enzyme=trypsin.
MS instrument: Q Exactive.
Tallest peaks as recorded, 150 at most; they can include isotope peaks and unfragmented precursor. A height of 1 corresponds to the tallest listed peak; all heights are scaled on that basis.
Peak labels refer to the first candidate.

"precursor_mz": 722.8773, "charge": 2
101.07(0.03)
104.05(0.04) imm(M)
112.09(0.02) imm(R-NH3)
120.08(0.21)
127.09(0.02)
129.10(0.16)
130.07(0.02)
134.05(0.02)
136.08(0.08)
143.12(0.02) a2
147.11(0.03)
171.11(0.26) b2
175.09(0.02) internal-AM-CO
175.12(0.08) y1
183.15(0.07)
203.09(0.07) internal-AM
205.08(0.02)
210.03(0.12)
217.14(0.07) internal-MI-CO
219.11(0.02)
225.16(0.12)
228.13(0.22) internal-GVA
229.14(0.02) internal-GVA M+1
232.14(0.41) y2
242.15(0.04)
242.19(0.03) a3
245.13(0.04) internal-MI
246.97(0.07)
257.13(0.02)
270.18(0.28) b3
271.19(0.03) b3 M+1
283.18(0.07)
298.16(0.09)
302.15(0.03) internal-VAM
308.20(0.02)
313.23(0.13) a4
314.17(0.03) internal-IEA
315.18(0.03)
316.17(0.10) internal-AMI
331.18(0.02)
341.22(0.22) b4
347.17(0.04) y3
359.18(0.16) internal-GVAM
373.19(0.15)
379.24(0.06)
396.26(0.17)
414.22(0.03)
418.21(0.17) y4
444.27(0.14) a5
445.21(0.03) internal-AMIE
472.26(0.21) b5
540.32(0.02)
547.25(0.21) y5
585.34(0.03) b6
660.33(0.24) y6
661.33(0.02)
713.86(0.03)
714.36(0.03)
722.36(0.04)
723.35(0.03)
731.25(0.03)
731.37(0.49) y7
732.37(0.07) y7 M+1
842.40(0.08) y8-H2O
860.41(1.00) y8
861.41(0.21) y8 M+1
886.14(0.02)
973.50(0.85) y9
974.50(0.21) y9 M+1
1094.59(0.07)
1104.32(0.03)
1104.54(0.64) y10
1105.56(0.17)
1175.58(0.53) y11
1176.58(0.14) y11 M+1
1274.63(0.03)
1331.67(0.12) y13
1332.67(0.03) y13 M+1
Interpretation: IGVAMIEALEADGR, probability 0.99
Modifications: none | Chemical formula: C61H105N17O21S | Theoretical neutral mass: 1443.7392 Da | Matched intensity: 78% | Cleavages seen: 13 of 13 | Neutral mass: 1443.740 Da